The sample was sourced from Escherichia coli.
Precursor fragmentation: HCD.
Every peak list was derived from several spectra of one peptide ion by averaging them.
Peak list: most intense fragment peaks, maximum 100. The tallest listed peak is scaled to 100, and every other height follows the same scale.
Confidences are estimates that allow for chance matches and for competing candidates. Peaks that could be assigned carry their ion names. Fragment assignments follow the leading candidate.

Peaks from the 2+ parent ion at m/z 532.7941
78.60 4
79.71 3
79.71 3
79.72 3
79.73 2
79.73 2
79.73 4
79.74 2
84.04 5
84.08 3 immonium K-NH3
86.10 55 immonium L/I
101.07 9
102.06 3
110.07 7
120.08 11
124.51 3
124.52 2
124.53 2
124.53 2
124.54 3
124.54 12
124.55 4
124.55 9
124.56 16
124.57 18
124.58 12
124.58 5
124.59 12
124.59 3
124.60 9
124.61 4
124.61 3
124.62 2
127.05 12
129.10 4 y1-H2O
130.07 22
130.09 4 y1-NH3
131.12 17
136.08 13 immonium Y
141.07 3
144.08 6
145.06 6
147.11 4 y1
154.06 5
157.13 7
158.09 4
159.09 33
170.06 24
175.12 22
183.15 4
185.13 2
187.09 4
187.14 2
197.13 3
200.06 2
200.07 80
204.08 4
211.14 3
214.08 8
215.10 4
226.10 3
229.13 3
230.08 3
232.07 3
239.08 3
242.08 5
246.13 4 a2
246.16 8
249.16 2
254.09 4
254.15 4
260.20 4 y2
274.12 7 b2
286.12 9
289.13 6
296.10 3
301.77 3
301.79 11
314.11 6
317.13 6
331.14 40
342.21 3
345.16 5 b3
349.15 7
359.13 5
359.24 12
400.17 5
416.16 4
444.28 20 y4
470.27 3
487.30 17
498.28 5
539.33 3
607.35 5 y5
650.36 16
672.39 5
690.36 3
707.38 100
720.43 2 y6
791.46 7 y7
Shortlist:
  LC(cam)ALYPSLK, 0.90
Mods: carbamidomethylation on C2 | Theoretical neutral mass: 1063.5736 Da | Source protein: Periplasmic protein TorT (torT, P38683) | Location: 47-55